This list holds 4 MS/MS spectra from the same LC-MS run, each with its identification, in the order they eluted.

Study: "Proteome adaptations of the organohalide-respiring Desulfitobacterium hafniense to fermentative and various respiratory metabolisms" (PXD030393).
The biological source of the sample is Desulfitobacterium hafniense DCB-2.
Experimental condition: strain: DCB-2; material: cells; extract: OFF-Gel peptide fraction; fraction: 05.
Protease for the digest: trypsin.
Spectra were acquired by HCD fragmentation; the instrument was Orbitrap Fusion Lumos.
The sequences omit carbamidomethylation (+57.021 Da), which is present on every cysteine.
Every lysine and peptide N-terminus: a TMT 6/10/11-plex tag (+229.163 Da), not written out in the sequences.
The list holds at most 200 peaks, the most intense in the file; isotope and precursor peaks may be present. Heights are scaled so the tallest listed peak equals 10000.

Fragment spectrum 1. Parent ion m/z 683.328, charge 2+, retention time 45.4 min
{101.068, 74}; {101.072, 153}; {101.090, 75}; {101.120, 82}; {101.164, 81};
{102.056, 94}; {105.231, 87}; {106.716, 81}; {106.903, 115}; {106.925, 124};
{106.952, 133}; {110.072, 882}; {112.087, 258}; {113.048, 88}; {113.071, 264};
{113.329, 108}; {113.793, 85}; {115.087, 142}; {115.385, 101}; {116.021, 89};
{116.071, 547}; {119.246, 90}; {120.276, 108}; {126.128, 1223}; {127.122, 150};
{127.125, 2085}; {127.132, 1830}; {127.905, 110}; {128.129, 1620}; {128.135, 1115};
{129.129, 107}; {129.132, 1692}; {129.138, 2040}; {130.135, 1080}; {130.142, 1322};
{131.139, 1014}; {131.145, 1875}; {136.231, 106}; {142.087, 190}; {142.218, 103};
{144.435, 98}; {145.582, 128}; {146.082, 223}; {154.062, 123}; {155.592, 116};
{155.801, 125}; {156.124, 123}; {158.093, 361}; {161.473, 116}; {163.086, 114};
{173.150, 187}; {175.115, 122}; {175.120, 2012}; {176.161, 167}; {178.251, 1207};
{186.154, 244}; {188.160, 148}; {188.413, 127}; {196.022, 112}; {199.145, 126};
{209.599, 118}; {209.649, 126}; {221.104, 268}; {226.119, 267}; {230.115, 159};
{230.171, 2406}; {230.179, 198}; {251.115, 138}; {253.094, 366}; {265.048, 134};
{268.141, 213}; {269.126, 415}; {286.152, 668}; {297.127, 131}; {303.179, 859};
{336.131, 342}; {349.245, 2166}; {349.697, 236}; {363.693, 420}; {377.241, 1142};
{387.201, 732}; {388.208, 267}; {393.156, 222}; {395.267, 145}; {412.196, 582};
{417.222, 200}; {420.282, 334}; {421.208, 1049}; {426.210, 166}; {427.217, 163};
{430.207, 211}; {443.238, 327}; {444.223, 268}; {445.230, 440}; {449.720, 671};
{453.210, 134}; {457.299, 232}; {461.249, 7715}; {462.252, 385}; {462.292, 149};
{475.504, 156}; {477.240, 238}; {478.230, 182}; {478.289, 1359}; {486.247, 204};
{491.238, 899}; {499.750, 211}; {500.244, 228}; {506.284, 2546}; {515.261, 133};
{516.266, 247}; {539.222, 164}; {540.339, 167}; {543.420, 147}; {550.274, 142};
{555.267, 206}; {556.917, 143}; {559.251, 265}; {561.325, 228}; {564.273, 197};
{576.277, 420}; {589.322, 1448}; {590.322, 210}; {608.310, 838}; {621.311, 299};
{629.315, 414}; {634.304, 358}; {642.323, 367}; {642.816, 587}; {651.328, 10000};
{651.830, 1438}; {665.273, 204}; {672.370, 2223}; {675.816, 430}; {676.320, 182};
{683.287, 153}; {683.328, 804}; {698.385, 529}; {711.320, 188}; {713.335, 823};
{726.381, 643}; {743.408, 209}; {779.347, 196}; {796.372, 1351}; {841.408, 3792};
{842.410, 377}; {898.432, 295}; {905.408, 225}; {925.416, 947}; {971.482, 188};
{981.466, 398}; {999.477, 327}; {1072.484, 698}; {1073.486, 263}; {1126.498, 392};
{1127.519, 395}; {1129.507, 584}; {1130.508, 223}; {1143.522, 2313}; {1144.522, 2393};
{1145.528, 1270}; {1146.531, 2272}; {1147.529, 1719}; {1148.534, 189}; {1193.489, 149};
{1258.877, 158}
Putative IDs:
#1 FEM[+15.9949]HDGTQR (0.99)
Modifications: oxidation on M3; Intensity explained: 62%; Bonds covered: 7 of 8; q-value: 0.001; From protein: Flagellar protein FlaG protein (Dhaf_4190, B8FTV5)
Fragment matches:
- 651.328: precursor-CH4SO++
- 461.249: y4+
- 841.408: b5-CH4SO+
- 506.284: b2+
- 230.171: intact tag
- 349.245: a1+
- 127.125: reporter
- 129.138: reporter
- 175.120: y1+
- 131.145: reporter
- 127.132: reporter
- 129.132: reporter
- 128.129: reporter
- 589.322: b3-CH4SO+
- 651.830: precursor-CH4SO++ isotope
- 478.289: a2+
- 796.372: y7-CH4SO+
- 130.142: reporter
- 126.128: reporter
- 377.241: b1+
- 128.135: reporter
- 130.135: reporter
- 131.139: reporter
- 925.416: y8-CH4SO+
- 110.072: imm H
- 303.179: y2+
- 713.335: y6+
- 683.328: precursor++
- 387.201: y3-NH3+
- 286.152: y2-NH3+
- 726.381: b4-CH4SO+
- 576.277: y5+
- 462.252: y4+ isotope
- 842.410: b5-CH4SO+ isotope
- 158.093: y1-NH3+
- 443.238: y4-H2O+
- 999.477: b7-CH4SO+
- 898.432: b6-CH4SO+
- 444.223: y4-NH3+
- 388.208: y3-NH3+ isotope
- 559.251: y5-NH3+
- 112.087: imm R-NH3
- 905.408: b5+
- 590.322: b3-CH4SO+ isotope
- 101.072: imm Q
- 127.122: reporter
- 453.210: b5++
- 129.129: reporter
- 102.056: imm E

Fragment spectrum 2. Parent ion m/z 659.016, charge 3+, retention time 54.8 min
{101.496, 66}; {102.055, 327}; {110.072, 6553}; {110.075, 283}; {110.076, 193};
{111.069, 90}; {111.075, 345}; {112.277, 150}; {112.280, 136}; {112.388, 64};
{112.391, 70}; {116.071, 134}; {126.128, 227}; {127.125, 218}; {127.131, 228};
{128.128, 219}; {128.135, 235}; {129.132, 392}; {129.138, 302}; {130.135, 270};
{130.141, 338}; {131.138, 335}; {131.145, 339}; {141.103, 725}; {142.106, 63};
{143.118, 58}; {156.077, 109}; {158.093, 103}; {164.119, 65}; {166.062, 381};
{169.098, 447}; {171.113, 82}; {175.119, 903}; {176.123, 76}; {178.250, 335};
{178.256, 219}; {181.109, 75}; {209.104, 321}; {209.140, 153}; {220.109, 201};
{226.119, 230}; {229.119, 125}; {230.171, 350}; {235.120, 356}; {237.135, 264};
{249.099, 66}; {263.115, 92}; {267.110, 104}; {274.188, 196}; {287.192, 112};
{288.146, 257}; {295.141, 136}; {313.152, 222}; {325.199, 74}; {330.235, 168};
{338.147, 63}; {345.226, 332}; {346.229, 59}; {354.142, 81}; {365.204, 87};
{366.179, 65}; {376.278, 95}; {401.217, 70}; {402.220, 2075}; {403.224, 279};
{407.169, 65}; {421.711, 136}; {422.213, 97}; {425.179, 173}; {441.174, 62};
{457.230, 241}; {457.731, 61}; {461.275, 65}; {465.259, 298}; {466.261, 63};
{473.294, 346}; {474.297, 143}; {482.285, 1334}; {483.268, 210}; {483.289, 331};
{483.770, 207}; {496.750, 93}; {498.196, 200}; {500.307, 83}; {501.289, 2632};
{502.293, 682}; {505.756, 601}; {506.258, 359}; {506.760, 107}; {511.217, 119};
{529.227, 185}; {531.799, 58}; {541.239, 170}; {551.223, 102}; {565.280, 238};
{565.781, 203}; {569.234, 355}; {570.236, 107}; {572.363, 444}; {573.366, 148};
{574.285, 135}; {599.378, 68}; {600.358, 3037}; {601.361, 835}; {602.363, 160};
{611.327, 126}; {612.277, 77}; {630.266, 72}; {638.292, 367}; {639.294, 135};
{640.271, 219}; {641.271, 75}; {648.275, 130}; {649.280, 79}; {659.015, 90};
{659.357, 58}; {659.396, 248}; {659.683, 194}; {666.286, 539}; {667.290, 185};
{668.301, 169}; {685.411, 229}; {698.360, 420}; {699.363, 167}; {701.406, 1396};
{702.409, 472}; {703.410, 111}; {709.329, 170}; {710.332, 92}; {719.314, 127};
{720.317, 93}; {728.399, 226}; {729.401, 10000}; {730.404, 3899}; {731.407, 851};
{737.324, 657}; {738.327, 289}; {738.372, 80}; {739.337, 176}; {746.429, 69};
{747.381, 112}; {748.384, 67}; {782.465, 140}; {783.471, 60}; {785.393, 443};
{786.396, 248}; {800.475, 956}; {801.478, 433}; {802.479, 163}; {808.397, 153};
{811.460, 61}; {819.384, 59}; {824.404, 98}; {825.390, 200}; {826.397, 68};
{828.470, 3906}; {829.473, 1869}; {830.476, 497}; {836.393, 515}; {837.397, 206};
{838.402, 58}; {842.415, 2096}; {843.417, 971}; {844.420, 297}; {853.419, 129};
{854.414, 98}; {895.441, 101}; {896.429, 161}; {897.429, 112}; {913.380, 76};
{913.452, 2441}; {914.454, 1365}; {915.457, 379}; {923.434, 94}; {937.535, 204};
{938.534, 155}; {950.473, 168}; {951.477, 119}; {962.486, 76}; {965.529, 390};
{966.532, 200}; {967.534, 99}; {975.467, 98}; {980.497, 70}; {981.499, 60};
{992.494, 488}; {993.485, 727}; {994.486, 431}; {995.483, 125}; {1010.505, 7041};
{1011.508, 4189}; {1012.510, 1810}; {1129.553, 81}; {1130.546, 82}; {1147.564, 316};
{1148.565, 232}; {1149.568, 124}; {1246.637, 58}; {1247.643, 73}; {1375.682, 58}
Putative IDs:
#1 GDVVEVHPAGSSEHAVR (0.99)
Modifications: only the fixed ones; Intensity explained: 87%; Bonds covered: 16 of 16; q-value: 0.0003; From protein: UvrABC system protein B (uvrB, B8FYX8)
Fragment matches:
- 729.401: b5+
- 1010.505: y10+
- 110.072: imm H
- 1011.508: y10+ isotope
- 828.470: b6+
- 730.404: b5+ isotope
- 600.358: b4+
- 501.289: b3+
- 913.452: y9+
- 842.415: y8+
- 402.220: b2+
- 829.473: b6+ isotope
- 1012.510: y10+ 2nd isotope
- 701.406: a5+
- 914.454: y9+ isotope
- 482.285: y4+
- 843.417: y8+ isotope
- 800.475: a6+
- 175.119: y1+
- 731.407: b5+ 2nd isotope
- 601.361: b4+ isotope
- 993.485: y10-NH3+
- 141.103: internal-PA-CO
- 502.293: b3+ isotope
- 505.756: y10++
- 830.476: b6+ 2nd isotope
- 992.494: y10-H2O+
- 702.409: a5+ isotope
- 169.098: internal-PA
- 572.363: a4+
- 785.393: y7+
- 801.478: a6+ isotope
- 994.486: y10-NH3+ isotope
- 698.360: y6+
- 129.132: reporter
- 965.529: b7+
- 915.457: y9+ 2nd isotope
- 506.258: y10++ isotope
- 235.120: internal-HP
- 230.171: intact tag
- 473.294: a3+
- 131.145: reporter
- 130.141: reporter
- 131.138: reporter
- 345.226: y3+
- 483.289: y4+ isotope
- 102.055: imm E
- 209.104: internal-HA
- 1147.564: y11+
- 129.138: reporter
- 465.259: y4-NH3+
- 844.420: y8+ 2nd isotope
- 403.224: b2+ isotope
- 130.135: reporter
- 237.135: internal-VH
- 786.396: y7+ isotope
- 457.230: y9++
- 565.280: y11-H2O++
- 128.135: reporter
- 1148.565: y11+ isotope
- 226.119: internal-PAG
- 127.131: reporter
- 126.128: reporter
- 313.152: internal-PAGS
- 128.128: reporter
- 127.125: reporter
- 483.268: b7++
- 483.770: b7++ isotope
- 937.535: a7+
- 565.781: y11-H2O++ isotope
- 825.390: y8-NH3+
- 966.532: b7+ isotope
- 274.188: y2+
- 529.227: internal-PAGSSE
- 425.179: internal-SEHA
- 699.363: y6+ isotope
- 802.479: a6+ 2nd isotope
- 896.429: y9-NH3+
- 602.363: b4+ 2nd isotope
- 938.534: a7+ isotope
- 209.140: internal-VH-CO
- 573.366: a4+ isotope
- 474.297: a3+ isotope
- 421.711: y8++
- 574.285: y11++
- 611.327: y5+
- 229.119: internal-VE
- 995.483: y10-NH3+ 2nd isotope
- 1149.568: y11+ 2nd isotope
- 747.381: b13++
- 897.429: y9-NH3+ isotope
- 287.192: b1+
- 703.410: a5+ 2nd isotope
- 506.760: y10++ 2nd isotope
- 267.110: internal-EH
- 158.093: y1-NH3+
- 895.441: y9-H2O+
- 967.534: b7+ 2nd isotope
- 824.404: y8-H2O+
- 422.213: y8++ isotope
- 496.750: y10-H2O++
- 659.015: precursor+++
- 171.113: internal-AV
- 1130.546: y11-NH3+
- 354.142: internal-SEH
- 1129.553: y11-H2O+
- 738.372: b13-H2O++
- 176.123: y1+ isotope
- 181.109: internal-HA-CO
- 1247.643: y12+ isotope
- 826.397: y8-NH3+ isotope
- 249.099: internal-EH-H2O
- 366.179: internal-EVH
- 142.106: internal-PA-CO isotope
- 338.147: internal-EHA
- 466.261: y4-NH3+ isotope
- 441.174: internal-SSEH
- 457.731: y9++ isotope
- 346.229: y3+ isotope
- 531.799: b8++
- 1246.637: y12+
- 143.118: internal-AV-CO
- 1375.682: y13+

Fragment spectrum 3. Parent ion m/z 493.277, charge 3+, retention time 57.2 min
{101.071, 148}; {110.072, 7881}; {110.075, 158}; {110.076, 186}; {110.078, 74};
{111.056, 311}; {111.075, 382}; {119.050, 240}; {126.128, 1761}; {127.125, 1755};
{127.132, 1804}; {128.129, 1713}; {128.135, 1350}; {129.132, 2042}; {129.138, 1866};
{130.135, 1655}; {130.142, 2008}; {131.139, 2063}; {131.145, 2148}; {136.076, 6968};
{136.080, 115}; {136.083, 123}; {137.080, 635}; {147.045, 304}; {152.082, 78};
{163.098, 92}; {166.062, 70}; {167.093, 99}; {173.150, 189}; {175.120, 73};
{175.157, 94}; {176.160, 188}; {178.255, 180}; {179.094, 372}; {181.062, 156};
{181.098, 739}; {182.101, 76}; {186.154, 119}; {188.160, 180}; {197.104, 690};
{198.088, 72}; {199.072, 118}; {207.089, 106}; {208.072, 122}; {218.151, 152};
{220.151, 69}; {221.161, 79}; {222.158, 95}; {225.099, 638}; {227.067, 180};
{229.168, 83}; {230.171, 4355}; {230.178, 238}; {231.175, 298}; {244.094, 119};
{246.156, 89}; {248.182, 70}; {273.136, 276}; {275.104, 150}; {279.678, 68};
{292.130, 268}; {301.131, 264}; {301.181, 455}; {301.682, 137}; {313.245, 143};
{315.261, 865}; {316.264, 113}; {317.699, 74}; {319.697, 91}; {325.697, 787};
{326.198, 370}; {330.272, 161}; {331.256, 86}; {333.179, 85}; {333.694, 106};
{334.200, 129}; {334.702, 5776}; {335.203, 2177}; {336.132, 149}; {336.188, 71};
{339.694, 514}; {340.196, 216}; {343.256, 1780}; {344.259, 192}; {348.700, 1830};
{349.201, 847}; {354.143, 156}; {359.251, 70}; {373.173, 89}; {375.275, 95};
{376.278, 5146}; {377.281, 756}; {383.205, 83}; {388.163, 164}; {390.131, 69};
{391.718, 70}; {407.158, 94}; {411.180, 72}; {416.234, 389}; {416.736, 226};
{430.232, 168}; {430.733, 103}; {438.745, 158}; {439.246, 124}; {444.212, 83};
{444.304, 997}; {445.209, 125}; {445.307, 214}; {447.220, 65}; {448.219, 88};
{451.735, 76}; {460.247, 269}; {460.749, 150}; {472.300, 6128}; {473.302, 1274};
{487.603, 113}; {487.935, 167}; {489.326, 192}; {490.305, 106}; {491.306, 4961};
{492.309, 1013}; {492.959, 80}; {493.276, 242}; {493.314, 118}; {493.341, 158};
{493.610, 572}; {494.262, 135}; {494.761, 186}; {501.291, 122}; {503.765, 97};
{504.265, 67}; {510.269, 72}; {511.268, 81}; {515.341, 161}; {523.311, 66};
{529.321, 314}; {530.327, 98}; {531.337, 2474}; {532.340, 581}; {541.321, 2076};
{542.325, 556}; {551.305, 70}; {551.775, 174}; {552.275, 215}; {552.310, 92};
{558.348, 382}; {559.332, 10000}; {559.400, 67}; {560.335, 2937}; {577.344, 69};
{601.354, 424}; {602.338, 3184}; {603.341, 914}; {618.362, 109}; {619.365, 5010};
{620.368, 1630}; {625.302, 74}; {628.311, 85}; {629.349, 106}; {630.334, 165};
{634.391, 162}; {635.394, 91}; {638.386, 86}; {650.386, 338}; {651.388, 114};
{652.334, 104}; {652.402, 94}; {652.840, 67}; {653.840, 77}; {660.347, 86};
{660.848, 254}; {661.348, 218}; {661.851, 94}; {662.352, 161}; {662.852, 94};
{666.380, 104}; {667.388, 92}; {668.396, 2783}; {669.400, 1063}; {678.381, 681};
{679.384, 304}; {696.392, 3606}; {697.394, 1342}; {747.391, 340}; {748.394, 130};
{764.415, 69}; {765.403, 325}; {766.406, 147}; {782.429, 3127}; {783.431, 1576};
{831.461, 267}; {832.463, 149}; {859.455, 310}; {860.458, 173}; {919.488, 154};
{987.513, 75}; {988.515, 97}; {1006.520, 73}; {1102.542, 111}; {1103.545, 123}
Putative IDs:
#1 LESHYQDK (0.99)
Modifications: only the fixed ones; Intensity explained: 83%; Bonds covered: 7 of 7; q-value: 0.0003; From protein: DNA replication and repair protein RecF (recF, B8FXW8)
Fragment matches:
- 559.332: b3+
- 110.072: imm H
- 136.076: imm Y
- 472.300: b2+
- 376.278: y1+
- 619.365: y3+
- 491.306: y2+
- 230.171: intact tag
- 696.392: b4+
- 602.338: y3-NH3+
- 782.429: y4+
- 560.335: b3+ isotope
- 668.396: a4+
- 531.337: a3+
- 131.145: reporter
- 541.321: b3-H2O+
- 131.139: reporter
- 129.132: reporter
- 130.142: reporter
- 129.138: reporter
- 348.700: b4++
- 127.132: reporter
- 343.256: b1+
- 126.128: reporter
- 127.125: reporter
- 128.129: reporter
- 130.135: reporter
- 620.368: y3+ isotope
- 783.431: y4+ isotope
- 128.135: reporter
- 697.394: b4+ isotope
- 473.302: b2+ isotope
- 669.400: a4+ isotope
- 492.309: y2+ isotope
- 444.304: a2+
- 603.341: y3-NH3+ isotope
- 315.261: a1+
- 349.201: b4++ isotope
- 377.281: y1+ isotope
- 197.104: internal-SH-CO
- 678.381: b4-H2O+
- 225.099: internal-SH
- 137.080: imm Y isotope
- 532.340: a3+ isotope
- 542.325: b3-H2O+ isotope
- 339.694: b4-H2O++
- 301.181: y3-H2O++
- 601.354: y3-H2O+
- 765.403: y4-NH3+
- 859.455: b5+
- 679.384: b4-H2O+ isotope
- 231.175: intact tag isotope
- 273.136: internal-HY-CO
- 460.247: y5++
- 292.130: internal-YQ
- 831.461: a5+
- 301.131: internal-HY
- 493.276: precursor+++
- 340.196: b4-H2O++ isotope
- 552.275: b7++ isotope
- 445.307: a2+ isotope
- 344.259: b1+ isotope
- 551.775: b7++
- 860.458: b5+ isotope
- 430.232: b5++
- 487.935: precursor-NH3+++ isotope
- 388.163: internal-SHY
- 354.143: internal-ESH
- 919.488: y5+
- 460.749: y5++ isotope
- 832.463: a5+ isotope
- 336.132: internal-ESH-H2O
- 101.071: imm Q
- 766.406: y4-NH3+ isotope
- 301.682: y3-H2O++ isotope
- 1103.545: b7+ isotope
- 244.094: internal-QD
- 493.314: y2+ 2nd isotope
- 487.603: precursor-NH3+++
- 316.264: a1+ isotope
- 1102.542: b7+
- 207.089: internal-SH-H2O
- 430.733: b5++ isotope
- 988.515: y6-H2O+
- 503.765: y6++
- 407.158: internal-YQD
- 246.156: y2++
- 383.205: y4-NH3++
- 451.735: y5-NH3++
- 987.513: b6+
- 1006.520: y6+
- 359.251: y1-NH3+
- 391.718: y4++
- 764.415: y4-H2O+
- 504.265: y6++ isotope

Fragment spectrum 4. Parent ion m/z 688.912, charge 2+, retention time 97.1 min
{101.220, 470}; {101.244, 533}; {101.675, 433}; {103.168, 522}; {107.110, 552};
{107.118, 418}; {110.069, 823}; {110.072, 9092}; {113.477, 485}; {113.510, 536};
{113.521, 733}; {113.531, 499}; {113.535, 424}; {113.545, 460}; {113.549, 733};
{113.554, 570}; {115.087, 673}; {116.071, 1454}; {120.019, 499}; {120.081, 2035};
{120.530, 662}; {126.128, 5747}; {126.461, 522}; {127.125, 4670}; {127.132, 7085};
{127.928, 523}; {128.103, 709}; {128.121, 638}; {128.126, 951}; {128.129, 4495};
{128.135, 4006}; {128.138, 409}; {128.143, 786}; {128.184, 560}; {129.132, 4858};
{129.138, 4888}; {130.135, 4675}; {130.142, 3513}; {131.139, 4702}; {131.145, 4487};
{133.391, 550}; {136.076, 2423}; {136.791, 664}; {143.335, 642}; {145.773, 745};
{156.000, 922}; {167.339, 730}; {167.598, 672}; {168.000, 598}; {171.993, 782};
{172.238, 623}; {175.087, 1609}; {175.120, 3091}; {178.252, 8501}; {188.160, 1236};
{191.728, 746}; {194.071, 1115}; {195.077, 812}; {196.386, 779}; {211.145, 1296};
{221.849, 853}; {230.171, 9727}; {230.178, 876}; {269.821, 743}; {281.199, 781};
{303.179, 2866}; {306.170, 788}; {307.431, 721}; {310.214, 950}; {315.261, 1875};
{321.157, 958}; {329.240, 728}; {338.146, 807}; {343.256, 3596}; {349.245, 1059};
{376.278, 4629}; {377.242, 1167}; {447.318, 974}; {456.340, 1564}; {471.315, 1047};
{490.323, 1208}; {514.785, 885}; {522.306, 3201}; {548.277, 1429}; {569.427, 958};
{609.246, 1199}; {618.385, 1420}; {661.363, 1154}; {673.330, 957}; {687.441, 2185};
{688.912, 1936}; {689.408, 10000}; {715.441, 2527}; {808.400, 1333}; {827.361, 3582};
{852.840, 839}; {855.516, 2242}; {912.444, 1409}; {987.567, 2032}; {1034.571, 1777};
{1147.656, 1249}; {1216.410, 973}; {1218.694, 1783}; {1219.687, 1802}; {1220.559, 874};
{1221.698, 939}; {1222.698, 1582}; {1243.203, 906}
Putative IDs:
#1 LLLNGDLAYR (0.95)
Modifications: only the fixed ones; Intensity explained: 45%; Bonds covered: 5 of 9; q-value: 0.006; From protein: DUF1694 domain-containing protein (Dhaf_4210, B8FTX5)
Fragment matches:
- 230.171: intact tag
- 127.132: reporter
- 126.128: reporter
- 129.138: reporter
- 129.132: reporter
- 131.139: reporter
- 130.135: reporter
- 127.125: reporter
- 128.129: reporter
- 131.145: reporter
- 128.135: reporter
- 343.256: b1+
- 130.142: reporter
- 522.306: y4+
- 175.120: y1+
- 136.076: imm Y
- 855.516: b6+
- 688.912: precursor++
- 315.261: a1+
- 1034.571: y9+
- 456.340: b2+
- 808.400: y7+
- 321.157: y2-NH3+
- 569.427: b3+
- 128.126: reporter
- 128.121: reporter
- 128.138: reporter